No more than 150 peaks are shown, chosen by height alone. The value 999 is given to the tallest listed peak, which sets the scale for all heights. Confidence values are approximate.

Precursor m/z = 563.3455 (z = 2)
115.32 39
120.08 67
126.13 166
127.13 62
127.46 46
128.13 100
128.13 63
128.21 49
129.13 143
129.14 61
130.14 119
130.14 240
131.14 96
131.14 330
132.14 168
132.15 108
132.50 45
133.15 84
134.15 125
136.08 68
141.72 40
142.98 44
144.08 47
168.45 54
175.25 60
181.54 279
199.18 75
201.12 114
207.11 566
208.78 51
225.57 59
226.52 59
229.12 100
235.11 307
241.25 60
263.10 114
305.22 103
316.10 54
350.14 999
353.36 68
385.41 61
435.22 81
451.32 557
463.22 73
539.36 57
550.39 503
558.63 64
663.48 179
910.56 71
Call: SFDLLVK[TMTpro], probability 95%
Elemental formula: C47[13C]7H89N9[15N]2O14 | Monoisotopic mass: 1124.6766 Da | Matched intensity: 79% | Bond coverage: 5 of 6
Labelled peaks: 451.32 (y1), 550.39 (y2), 663.48 (y3), 235.11 (b2), 350.14 (b3), 463.22 (b4), 207.11 (a2), 435.22 (a4), 201.12 (internal DL-CO), 229.12 (internal DL), 263.10 (internal FD), 120.08 (immonium F), 305.22 (intact tag), 126.13 (reporter ion), 127.13 (reporter ion), 128.13 (reporter ion), 128.13 (reporter ion), 129.13 (reporter ion), 129.14 (reporter ion), 130.14 (reporter ion), 130.14 (reporter ion), 131.14 (reporter ion), 131.14 (reporter ion), 132.14 (reporter ion), 132.15 (reporter ion), 133.15 (reporter ion), 134.15 (reporter ion)

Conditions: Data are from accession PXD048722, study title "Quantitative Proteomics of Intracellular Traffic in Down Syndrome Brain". This one is from Mus musculus. The study asks whether chronic fluoxetine treatment in young adulthood changes the synaptic proteome of the cerebral cortex in the Ts65Dn Down syndrome mouse model compared with euploid littermates. Male trisomic and euploid mice received fluoxetine or water from 28 to 88 days of age (4 per group), and synaptic fractions were compared by multiplexed quantitative proteomics. Sample details: strain: Ts65Dn x B6C3F1 offspring; material: cerebral cortex synaptic fraction; extract: Triton-insoluble synaptic fraction. Enzymatic digestion was performed using trypsin. Acquired on Orbitrap Fusion.